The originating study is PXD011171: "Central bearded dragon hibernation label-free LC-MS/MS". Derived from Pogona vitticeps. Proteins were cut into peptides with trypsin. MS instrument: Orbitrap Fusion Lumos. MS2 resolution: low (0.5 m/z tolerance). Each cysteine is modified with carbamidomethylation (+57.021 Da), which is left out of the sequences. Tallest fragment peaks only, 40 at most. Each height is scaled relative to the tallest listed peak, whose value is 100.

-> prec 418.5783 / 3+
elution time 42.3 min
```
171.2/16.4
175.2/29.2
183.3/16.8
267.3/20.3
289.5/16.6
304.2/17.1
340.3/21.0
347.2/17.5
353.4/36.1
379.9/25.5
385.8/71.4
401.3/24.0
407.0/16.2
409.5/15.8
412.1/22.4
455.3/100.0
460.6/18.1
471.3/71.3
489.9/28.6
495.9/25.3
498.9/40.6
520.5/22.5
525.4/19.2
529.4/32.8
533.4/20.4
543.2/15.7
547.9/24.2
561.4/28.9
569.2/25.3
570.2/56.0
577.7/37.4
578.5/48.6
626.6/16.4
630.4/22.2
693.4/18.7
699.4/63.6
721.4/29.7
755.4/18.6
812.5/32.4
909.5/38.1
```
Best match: LGSSPLEVPKAR
P(correct): 99%
Next best: none
PTMs: none | Elemental formula: C55H96N16O17 | Calculated monoisotopic mass: 1252.7139 Da | Explained intensity: 41% | Protein: Phosphatidylinositol-3,5-bisphosphate 3-phosphatase MTMR14 isoform X1 (MTMR14, A0ABM5FIX8) | Residues: 574-585 | Protein's organism: Pogona vitticeps | Observed mass: 1252.713 Da
Explained peaks:
m/z 171.2: b2+
m/z 175.2: y1+
m/z 304.2: y8+++
m/z 407.0: y7++
m/z 455.3: y8++
m/z 471.3: y4+
m/z 489.9: y9-H2O++
m/z 495.9: b10-H2O++
m/z 498.9: y9++
m/z 533.4: y10-H2O++
m/z 699.4: y6+
m/z 812.5: y7+
m/z 909.5: y8+